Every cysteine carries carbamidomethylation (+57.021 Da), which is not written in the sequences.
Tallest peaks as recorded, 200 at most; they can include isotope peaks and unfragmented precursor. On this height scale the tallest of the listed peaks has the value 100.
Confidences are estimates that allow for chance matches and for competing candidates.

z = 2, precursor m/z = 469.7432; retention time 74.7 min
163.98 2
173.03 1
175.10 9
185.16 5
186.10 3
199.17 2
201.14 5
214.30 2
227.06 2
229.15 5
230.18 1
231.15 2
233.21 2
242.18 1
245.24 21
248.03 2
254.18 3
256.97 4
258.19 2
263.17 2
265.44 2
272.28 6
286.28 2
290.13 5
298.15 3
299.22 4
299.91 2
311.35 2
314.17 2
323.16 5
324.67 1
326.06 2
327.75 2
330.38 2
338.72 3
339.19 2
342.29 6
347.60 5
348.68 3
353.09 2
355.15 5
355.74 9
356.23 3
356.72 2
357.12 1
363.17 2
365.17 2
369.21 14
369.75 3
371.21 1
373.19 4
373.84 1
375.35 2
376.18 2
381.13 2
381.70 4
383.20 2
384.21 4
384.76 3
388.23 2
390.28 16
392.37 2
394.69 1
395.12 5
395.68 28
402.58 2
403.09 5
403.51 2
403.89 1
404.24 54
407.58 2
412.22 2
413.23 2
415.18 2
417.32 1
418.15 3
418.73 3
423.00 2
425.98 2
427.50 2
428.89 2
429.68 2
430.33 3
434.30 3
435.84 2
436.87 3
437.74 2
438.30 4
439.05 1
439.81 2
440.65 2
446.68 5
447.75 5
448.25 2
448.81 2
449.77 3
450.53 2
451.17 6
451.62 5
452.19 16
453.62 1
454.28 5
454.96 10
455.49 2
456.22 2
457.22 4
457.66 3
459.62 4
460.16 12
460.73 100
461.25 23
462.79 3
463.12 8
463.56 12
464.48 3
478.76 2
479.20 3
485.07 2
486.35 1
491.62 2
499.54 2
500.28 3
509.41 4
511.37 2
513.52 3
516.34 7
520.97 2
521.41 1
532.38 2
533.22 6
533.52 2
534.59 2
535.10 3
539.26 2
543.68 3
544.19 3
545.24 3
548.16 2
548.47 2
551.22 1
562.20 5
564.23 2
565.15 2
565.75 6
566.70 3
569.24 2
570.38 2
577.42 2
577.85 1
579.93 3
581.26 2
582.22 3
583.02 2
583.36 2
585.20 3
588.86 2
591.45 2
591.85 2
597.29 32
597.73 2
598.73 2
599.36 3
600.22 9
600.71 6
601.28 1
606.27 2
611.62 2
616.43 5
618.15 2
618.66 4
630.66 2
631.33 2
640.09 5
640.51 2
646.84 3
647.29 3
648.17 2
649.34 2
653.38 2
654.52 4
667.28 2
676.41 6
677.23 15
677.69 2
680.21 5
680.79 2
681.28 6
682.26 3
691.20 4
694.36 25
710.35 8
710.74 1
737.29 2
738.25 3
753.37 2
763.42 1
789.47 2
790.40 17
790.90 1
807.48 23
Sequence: QGHWGQLI
Chance of being right: 0.99
Monoisotopic mass: 937.4770 Da
Precursor error: -5.5 ppm
Share of listed intensity explained: 29%
Bond coverage: 5 of 7
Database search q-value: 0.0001
Taxon: Prymnesium parvum
Order not shown by the fragments: Q1-H3
Fragment ions: 245.24 y2, 323.16 b3, 373.19 y3, 404.24 b7^2+, 430.33 y4, 460.73 precursor-H2O^2+, 616.43 y5, 677.23 b6-NH3, 694.36 b6, 790.40 b7-NH3, 807.48 b7

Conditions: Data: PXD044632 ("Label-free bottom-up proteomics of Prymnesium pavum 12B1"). The specimen is from Prymnesium parvum. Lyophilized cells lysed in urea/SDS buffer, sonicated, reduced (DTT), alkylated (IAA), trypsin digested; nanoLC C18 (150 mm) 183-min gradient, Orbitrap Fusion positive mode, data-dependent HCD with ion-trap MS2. Sample conditions: strain: 12B1; material: lyophilized cell pellet; extract: tryptic peptides (urea/SDS lysate). The proteins were cleaved with trypsin. The spectra come from Orbitrap Fusion, and fragmentation was by CID. Fragment tolerance: 0.5 m/z.